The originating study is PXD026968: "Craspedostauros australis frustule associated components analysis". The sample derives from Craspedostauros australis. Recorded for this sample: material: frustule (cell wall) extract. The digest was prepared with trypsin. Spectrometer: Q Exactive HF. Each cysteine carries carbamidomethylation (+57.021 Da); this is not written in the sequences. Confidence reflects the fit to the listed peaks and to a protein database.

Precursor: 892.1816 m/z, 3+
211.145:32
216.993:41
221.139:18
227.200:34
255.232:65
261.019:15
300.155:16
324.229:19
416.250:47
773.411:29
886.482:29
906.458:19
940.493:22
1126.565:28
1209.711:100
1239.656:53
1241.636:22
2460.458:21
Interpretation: DAIIVQNKDELIIPLLLDELPTAK (0.90)
Modifications: none | Precursor mass error: +0.9 ppm | Intensity explained: 58% | Cleavages seen: 7 of 23 | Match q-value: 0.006 | Measured neutral mass: 2673.523 Da
Fragment assignments:
416.250	y(4)
773.411	y(7)
886.482	y(8)
1209.711	y(11)
300.155	b(3)
1126.565	b(10)
1239.656	b(11)
211.145	int. IP
324.229	int. IIP